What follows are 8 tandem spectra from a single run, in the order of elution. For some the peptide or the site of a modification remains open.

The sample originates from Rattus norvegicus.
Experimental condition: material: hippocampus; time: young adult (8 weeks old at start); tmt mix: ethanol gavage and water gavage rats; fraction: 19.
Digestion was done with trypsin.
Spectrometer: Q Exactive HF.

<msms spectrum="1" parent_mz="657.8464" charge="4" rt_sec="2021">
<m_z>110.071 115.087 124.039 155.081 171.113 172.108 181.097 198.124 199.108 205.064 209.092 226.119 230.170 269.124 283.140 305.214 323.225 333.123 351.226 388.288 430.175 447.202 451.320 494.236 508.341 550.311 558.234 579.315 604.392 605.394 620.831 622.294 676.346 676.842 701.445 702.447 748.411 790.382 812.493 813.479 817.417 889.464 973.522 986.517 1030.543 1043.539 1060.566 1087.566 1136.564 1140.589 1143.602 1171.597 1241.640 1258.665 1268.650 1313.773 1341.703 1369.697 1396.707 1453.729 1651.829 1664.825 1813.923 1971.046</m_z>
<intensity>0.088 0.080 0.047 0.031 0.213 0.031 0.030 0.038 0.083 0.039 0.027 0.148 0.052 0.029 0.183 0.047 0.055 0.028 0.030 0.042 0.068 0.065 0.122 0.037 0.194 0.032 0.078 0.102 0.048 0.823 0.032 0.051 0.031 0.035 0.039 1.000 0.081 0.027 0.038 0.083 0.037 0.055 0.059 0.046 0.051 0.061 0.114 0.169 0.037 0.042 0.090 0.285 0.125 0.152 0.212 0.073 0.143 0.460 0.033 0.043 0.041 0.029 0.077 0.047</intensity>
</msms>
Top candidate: TPPQRPAPQGGPGQPQGM(ox)QPPGK(tmtpro)
Confidence: 0.90
Alternative assignments: TPPQRPAPQGGPGQP(ox)QGMQPPGK(tmtpro) 0.05
These differ only in where the modification sits.
PTMs: oxidation on M18 and a TMTpro tag on K23
Elemental formula: C107[13C]7H183N33[15N]2O34S
Peak identities under the best match: internal GP at 155.081 | a2+ at 171.113 | b2-H2O+ at 181.097 | internal PQ-CO at 198.124 | b2+ at 199.108 | internal GM(ox) at 205.064 | internal PQ at 226.119 | internal GGPG at 269.124 | internal PQG at 283.140 | cleaved tag at 305.214 | internal QGM(ox) at 333.123 | internal PQGM(ox) at 430.175 | y1+ at 451.320 | internal PQGGPG at 494.236 | y2+ at 508.341 | internal PQRPA at 550.311 | internal PQGM(ox)Q at 558.234 | y3+ at 605.394 | b14-H2O++ at 676.346 | b14-NH3++ at 676.842 | y4+ at 702.447 | b7+ at 748.411 | y5-NH3+ at 813.479 | b17-H2O++ at 817.417 | b9+ at 973.522 | b10+ at 1030.543 | b11+ at 1087.566 | b13+ at 1241.640 | a14+ at 1341.703 | b14+ at 1369.697 | b17+ at 1651.829

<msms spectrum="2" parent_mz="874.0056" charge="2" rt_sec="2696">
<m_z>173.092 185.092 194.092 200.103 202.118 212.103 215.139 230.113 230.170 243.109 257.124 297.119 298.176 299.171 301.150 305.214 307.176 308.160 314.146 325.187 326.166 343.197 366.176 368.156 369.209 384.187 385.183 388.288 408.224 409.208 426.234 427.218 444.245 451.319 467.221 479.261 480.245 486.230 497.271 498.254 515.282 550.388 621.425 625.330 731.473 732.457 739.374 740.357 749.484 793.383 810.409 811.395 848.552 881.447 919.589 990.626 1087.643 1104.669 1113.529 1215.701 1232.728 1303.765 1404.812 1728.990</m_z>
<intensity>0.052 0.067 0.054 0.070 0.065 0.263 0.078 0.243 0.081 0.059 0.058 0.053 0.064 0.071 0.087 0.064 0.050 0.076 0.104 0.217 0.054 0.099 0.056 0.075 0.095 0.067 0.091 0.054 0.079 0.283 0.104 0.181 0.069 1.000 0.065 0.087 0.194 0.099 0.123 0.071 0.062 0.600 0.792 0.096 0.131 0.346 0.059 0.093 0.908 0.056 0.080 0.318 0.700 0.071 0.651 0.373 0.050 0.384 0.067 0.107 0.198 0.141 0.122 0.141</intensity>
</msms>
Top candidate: QTITAQNAAVQAVK(tmtpro)
Confidence: 0.99
Alternative assignments: none found
PTMs: a TMTpro tag on K14
Elemental formula: C69[13C]7H132N20[15N]2O24
Peak identities: internal TA at 173.092 | internal AQ at 200.103 | a2+ at 202.118 | b2-H2O+ at 212.103 | internal TI at 215.139 | b2+ at 230.113 | internal QN at 243.109 | internal NAA at 257.124 | internal AVQ at 299.171 | internal TAQ at 301.150 | cleaved tag at 305.214 | internal AQN at 314.146 | b3-H2O+ at 325.187 | b3+ at 343.197 | internal AQNA at 385.183 | b4-H2O+ at 426.234 | b4-NH3+ at 427.218 | b4+ at 444.245 | y1+ at 451.319 | b5-H2O+ at 497.271 | b5-NH3+ at 498.254 | b5+ at 515.282 | y2+ at 550.388 | y3+ at 621.425 | b6-H2O+ at 625.330 | y4-H2O+ at 731.473 | y4-NH3+ at 732.457 | b7-H2O+ at 739.374 | b7-NH3+ at 740.357 | y4+ at 749.484 | b8-H2O+ at 810.409 | b8-NH3+ at 811.395 | y5+ at 848.552 | b9-H2O+ at 881.447 | y6+ at 919.589 | y7+ at 990.626 | y8-NH3+ at 1087.643 | y8+ at 1104.669 | y9-NH3+ at 1215.701 | y9+ at 1232.728 | y10+ at 1303.765 | y11+ at 1404.812

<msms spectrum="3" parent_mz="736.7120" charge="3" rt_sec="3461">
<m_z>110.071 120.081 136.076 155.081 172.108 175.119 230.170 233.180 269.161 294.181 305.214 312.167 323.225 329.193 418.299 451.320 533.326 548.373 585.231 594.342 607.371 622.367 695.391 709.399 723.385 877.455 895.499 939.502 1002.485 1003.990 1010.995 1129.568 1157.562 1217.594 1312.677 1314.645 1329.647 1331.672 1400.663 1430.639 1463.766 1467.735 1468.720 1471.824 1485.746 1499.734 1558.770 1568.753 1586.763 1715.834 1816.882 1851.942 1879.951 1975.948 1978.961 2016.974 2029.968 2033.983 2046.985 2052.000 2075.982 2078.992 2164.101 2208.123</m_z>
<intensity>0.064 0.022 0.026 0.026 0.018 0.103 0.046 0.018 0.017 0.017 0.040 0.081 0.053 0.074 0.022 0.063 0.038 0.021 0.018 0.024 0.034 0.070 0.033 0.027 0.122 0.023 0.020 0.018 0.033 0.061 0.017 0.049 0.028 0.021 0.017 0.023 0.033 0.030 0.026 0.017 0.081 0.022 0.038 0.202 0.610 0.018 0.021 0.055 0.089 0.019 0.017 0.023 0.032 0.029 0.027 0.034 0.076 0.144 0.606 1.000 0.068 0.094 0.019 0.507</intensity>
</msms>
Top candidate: unknown

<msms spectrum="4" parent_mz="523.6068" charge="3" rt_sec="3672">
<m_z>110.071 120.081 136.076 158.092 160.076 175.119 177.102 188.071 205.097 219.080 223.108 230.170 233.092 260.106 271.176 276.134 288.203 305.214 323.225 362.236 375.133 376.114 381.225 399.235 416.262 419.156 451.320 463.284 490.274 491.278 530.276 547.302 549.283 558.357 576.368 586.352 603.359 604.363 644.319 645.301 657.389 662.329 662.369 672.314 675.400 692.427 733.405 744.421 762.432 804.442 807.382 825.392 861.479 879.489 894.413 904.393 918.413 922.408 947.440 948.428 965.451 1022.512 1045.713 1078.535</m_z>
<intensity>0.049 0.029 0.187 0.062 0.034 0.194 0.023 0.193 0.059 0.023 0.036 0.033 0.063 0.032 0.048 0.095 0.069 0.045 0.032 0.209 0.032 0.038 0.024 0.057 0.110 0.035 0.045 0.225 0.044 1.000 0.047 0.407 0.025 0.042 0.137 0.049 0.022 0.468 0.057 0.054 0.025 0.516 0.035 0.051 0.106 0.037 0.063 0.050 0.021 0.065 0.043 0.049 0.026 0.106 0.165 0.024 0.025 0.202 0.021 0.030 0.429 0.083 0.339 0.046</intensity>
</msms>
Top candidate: (tmtpro)-GELAS(-h2o)YDMQLR
Confidence: 0.80
Alternative assignments: none found
Peak identities: immonium Y at 136.076 | y1-NH3+ at 158.092 | y1+ at 175.119 | internal S(-h2o)Y-CO at 205.097 | internal S(-h2o)Y at 233.092 | internal MQ at 260.106 | y2-NH3+ at 271.176 | y2+ at 288.203 | cleaved tag at 305.214 | b1+ at 362.236 | internal DMQ at 375.133 | y3-NH3+ at 399.235 | y3+ at 416.262 | internal AS(-h2o)YD at 419.156 | a2+ at 463.284 | b2+ at 491.278 | y4-NH3+ at 530.276 | y4+ at 547.302 | a3+ at 576.368 | b3-H2O+ at 586.352 | b3+ at 604.363 | y5-H2O+ at 644.319 | y5-NH3+ at 645.301 | b4-H2O+ at 657.389 | y5+ at 662.329 | b4+ at 675.400 | b5+ at 744.421 | y6-H2O+ at 807.382 | y6+ at 825.392 | y7+ at 894.413 | y8-H2O+ at 947.440 | y8-NH3+ at 948.428 | y8+ at 965.451 | b7+ at 1022.512 | y9+ at 1078.535

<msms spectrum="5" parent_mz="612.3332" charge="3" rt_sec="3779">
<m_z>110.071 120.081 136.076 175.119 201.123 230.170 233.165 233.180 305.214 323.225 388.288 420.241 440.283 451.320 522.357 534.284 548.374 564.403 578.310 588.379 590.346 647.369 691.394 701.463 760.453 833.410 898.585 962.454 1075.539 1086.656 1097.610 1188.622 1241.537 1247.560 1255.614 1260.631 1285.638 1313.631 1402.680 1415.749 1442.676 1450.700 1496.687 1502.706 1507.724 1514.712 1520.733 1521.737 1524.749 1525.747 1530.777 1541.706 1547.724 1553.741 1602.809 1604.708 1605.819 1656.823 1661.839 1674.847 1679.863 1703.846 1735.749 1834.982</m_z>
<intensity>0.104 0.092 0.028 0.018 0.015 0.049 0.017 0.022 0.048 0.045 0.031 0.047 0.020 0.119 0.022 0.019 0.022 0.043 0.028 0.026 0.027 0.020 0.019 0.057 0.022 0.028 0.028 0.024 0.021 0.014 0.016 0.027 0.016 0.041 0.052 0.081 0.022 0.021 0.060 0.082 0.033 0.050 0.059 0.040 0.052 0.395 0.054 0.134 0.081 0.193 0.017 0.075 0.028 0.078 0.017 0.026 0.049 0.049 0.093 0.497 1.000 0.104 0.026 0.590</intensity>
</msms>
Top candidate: (tmtpro)-DNILIEC(cam)EAK(tmtpro) and a sodium ion in place of a proton (+21.982 Da), position not fixed by the fragments
Confidence: 0.40
Alternative assignments: none found
Peak identities: cleaved tag at 305.214 | b1+ at 420.241 | y1+ at 451.320 | y2+ at 522.357 | b2+ at 534.284 | b3+ at 647.369 | b4+ at 760.453 | y4+ at 833.410 | y5+ at 962.454 | y6+ at 1075.539 | y7+ at 1188.622 | a8+ at 1285.638 | b8+ at 1313.631 | y9+ at 1415.749 | precursor+ at 1834.982

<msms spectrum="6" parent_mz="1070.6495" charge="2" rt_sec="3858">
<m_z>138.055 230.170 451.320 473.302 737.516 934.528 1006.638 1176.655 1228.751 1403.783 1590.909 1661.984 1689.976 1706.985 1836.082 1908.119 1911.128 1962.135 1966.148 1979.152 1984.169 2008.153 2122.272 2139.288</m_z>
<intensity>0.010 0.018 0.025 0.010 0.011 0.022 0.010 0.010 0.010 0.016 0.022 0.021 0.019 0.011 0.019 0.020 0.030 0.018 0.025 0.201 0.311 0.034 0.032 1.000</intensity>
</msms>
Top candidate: (tmtpro)-K(tmtpro)QVLESFQVK(tmtpro) and a sodium ion in place of a proton (+21.982 Da), position not fixed by the fragments
Confidence: 0.40
Alternative assignments: none found
Peak identities: y1+ at 451.320 | b1+ at 737.516 | y7+ at 1176.655 | b5+ at 1228.751 | y9+ at 1403.783 | b8+ at 1590.909 | a9+ at 1661.984 | b9+ at 1689.976

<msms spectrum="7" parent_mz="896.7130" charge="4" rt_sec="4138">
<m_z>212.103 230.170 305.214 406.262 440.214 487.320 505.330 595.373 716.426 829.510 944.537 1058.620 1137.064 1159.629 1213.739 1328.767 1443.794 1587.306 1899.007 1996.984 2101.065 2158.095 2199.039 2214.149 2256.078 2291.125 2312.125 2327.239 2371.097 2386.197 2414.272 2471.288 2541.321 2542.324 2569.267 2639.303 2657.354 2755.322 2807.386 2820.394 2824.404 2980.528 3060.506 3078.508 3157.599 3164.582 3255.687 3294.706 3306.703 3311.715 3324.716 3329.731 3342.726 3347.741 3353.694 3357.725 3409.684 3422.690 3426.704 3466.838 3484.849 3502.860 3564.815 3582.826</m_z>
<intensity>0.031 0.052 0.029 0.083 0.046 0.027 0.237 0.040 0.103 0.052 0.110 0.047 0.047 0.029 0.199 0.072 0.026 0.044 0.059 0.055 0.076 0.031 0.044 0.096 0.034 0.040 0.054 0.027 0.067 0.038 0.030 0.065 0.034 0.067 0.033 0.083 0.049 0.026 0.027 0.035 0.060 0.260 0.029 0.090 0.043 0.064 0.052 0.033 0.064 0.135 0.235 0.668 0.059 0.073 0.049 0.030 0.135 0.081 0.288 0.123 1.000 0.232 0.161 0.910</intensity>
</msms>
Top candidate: (tmtpro)-TVPNIDAGSIISDTERS(ph)DDGK(tmtpro)ESGK(tmtpro)
Confidence: 0.70
Alternative assignments: (tmtpro)-TVPNIDAGSIISDT(ph)ERSDDGK(tmtpro)ESGK(tmtpro) 0.20; (tmtpro)-TVPNIDAGSIIS(ph)DTERSDDGK(tmtpro)ESGK(tmtpro) 0.05
These differ only in where the modification sits.
Peak identities under the best match: cleaved tag at 305.214 | b1+ at 406.262 | internal PNID at 440.214 | b2-H2O+ at 487.320 | b2+ at 505.330 | y3+ at 595.373 | b4+ at 716.426 | b5+ at 829.510 | b6+ at 944.537 | b19-H3PO4++ at 1137.064 | b9+ at 1159.629 | y6+ at 1213.739 | y7+ at 1328.767 | y8+ at 1443.794 | y12-H3PO4+ at 1899.007 | y12+ at 1996.984 | y14-H3PO4+ at 2101.065 | b18-H3PO4+ at 2158.095 | y14+ at 2199.039 | y15-H3PO4+ at 2214.149 | b18+ at 2256.078 | y15+ at 2312.125 | y16-H3PO4+ at 2327.239 | b19+ at 2371.097 | y17-H3PO4+ at 2414.272 | y18-H3PO4+ at 2471.288 | y19-H3PO4+ at 2542.324 | y18+ at 2569.267 | y20-H3PO4+ at 2657.354 | y20+ at 2755.322

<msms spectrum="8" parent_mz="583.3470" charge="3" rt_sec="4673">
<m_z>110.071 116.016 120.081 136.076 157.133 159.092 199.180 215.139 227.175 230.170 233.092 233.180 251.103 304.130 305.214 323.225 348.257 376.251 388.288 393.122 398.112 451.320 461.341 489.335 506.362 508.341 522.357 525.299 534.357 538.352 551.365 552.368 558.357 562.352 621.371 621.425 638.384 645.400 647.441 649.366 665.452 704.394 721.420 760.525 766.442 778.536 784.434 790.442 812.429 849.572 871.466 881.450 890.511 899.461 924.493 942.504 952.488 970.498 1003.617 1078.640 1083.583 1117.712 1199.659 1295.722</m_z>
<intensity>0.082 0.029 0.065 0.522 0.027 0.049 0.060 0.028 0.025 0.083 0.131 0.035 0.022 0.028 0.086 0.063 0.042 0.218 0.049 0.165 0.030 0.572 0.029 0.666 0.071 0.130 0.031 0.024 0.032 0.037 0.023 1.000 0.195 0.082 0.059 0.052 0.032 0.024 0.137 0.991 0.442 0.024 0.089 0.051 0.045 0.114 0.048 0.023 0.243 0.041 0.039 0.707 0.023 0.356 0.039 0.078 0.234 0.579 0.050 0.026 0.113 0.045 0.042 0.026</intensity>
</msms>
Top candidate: (tmtpro)-AIC(cam)YSALLTK(tmtpro)
Confidence: 0.99
Alternative assignments: none found
PTMs: a TMTpro tag on the N-terminus, carbamidomethylation on C3 and a TMTpro tag on K10
Elemental formula: C67[13C]14H136N14[15N]4O21S
Specificity: one end was not made by the enzyme
Peak identities: immonium Y at 136.076 | internal LL-CO at 199.180 | internal LT at 215.139 | internal LL at 227.175 | internal YS-H2O at 233.092 | internal YS at 251.103 | cleaved tag at 305.214 | a1+ at 348.257 | b1+ at 376.251 | y1+ at 451.320 | a2+ at 461.341 | b2+ at 489.335 | y2-H2O+ at 534.357 | y2+ at 552.368 | a3+ at 621.371 | y3-H2O+ at 647.441 | b3+ at 649.366 | y3+ at 665.452 | y4-H2O+ at 760.525 | y4+ at 778.536 | a4+ at 784.434 | b4+ at 812.429 | y5+ at 849.572 | a5+ at 871.466 | b5-H2O+ at 881.450 | b5+ at 899.461 | a6+ at 942.504 | b6-H2O+ at 952.488 | b6+ at 970.498 | b7+ at 1083.583